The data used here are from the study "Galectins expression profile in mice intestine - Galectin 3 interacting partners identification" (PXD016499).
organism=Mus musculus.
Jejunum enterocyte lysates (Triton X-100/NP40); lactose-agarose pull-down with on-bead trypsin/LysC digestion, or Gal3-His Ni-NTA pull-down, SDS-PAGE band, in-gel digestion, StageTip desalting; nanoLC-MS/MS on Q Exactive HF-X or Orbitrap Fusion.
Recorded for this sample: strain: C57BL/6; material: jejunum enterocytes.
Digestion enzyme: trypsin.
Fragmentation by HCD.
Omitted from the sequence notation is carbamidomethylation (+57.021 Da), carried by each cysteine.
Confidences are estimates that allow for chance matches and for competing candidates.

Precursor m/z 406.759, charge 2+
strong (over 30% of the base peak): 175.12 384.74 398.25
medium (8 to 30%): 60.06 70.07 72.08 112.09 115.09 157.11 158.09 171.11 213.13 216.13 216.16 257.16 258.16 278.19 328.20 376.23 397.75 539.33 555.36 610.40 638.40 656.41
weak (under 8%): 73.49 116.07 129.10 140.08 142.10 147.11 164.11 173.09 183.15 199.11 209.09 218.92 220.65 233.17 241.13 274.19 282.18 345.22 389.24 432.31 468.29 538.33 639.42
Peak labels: 175.12 is y1+ +R, 274.19 is y2+ +V, 345.22 is y3+ +A, 555.36 is y5+ +PI, 278.19 is y5++, 656.41 is y6+ +T, 258.16 is b2+ +RT, 468.29 is b4+ +PI, 539.33 is b5+ +A, 638.40 is b6+ +V, 157.11 is y1-H2O+, 158.09 is y1-NH3+, 257.16 is y2-NH3+, 328.20 is y3-NH3+, 538.33 is y5-NH3+, 241.13 is b2-NH3+, 610.40 is a6+, 397.75 is prec-H2O++, 398.25 is prec-NH3++, 171.11 is int(AV), 199.11 is int(TP), 282.18 is int(PIA), 70.07 is immonium P, 72.08 is immonium V, 112.09 is immonium R-NH3
Candidate peptides:
1. RTPIAVR: 0.99
Molecular formula: C35H65N13O9
Calculated monoisotopic mass: 811.5028 Da
Intensity explained: 70%
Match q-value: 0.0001
Neutral mass: 811.503 Da
Residues the ladder does not order: P3-I4